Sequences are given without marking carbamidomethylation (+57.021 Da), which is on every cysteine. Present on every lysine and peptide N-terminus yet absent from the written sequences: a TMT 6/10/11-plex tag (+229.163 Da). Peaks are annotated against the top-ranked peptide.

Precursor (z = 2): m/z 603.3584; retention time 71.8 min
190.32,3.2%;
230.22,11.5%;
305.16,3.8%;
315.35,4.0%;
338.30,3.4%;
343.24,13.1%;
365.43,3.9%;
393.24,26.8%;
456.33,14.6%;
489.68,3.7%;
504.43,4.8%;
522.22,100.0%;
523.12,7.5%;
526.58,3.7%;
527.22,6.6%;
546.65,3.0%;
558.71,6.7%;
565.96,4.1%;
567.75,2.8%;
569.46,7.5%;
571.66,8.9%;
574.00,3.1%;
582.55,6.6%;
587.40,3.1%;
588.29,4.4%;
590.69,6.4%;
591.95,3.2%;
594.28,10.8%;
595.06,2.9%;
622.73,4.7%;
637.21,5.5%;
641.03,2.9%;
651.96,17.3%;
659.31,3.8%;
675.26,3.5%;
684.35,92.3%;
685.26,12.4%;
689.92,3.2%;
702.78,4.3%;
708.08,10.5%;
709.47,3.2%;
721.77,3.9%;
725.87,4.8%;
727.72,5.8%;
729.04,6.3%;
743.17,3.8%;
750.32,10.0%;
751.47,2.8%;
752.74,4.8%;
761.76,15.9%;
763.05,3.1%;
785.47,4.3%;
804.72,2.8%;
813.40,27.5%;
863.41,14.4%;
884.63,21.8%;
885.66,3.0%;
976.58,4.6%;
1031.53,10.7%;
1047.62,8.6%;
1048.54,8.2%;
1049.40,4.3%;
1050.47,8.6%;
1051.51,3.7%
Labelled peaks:
* 393.24 = y3
* 522.22 = y4
* 637.21 = y5
* 750.32 = y6
* 863.41 = y7
* 343.24 = b1
* 456.33 = b2
* 569.46 = b3
* 684.35 = b4
* 813.40 = b5
* 884.63 = b6
* 1031.53 = b7
* 305.16 = y2-NH3
* 315.35 = a1
* 785.47 = a5
* 594.28 = p-H2O²⁺
* 523.12 = y4+i
* 685.26 = b4+i
* 751.47 = y6+i
* 885.66 = b6+i
Peptide matches:
  LILDEAFR	99%
Modifications: only the fixed ones | Elemental formula: C53[13C]4H93N12[15N]O15 | Theoretical neutral mass: 1204.7019 Da | Error: +0.3 ppm | Protein match: Kelch-like protein 25 (Klhl25, Q8R2P1) | Position in protein: 264-271

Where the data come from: Species listed for the study: Homo sapiens and Mus musculus. enzyme=trypsin. Fragmentation | CID. Low-resolution MS/MS; allow 0.5 m/z on fragment masses.